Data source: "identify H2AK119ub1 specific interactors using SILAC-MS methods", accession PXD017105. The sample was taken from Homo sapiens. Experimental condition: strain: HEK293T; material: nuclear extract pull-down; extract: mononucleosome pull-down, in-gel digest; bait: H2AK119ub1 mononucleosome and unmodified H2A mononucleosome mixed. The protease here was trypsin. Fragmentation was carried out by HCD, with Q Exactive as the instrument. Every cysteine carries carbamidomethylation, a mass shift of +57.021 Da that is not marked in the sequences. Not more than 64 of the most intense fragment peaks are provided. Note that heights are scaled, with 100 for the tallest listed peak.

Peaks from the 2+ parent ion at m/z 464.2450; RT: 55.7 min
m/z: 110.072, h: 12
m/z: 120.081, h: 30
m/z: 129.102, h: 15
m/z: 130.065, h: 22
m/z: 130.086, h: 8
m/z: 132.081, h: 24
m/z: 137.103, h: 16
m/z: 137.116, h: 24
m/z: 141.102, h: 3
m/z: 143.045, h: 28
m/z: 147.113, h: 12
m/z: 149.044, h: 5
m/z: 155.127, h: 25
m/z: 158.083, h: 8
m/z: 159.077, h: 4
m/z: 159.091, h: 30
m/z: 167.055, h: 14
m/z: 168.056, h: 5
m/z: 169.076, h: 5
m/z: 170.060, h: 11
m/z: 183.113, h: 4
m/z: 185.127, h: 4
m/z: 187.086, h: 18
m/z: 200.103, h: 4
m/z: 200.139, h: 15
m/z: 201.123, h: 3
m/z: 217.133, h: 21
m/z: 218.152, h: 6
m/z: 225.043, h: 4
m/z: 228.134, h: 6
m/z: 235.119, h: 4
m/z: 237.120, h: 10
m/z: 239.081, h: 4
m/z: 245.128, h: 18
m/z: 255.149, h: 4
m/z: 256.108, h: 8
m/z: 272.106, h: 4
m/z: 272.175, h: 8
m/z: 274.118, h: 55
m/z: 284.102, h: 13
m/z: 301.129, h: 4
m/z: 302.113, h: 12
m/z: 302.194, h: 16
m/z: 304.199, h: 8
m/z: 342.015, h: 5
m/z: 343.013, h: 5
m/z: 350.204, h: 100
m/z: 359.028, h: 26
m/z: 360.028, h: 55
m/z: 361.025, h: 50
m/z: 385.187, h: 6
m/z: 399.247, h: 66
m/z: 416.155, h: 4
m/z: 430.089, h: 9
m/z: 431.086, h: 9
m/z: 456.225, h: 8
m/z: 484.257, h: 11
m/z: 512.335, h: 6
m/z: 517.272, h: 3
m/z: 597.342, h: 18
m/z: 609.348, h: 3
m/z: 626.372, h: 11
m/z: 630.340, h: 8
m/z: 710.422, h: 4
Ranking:
#1 DWNIPFK(+8.01) 0.99
Elemental formula: C39[13C]6H62N8[15N]2O11; Monoisotopic mass: 926.4742 Da; Precursor error: +1.4 ppm; Intensity explained: 31%; Cleavages seen: 5 of 6; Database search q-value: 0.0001; From protein: MKI67 FHA domain-interacting nucleolar phosphoprotein (NIFK, Q9BYG3); Taxon: Homo sapiens; Neutral mass: 926.475 Da; Order not fixed by the main ion series: D1-W2
Labelled peaks: 155.127 = y1; 302.194 = y2; 399.247 = y3; 512.335 = y4; 626.372 = y5; 302.113 = b2; 416.155 = b3; 137.116 = y1-H2O; 609.348 = y5-NH3; 284.102 = b2-H2O; 274.118 = a2; 120.081 = immonium F; 159.091 = immonium W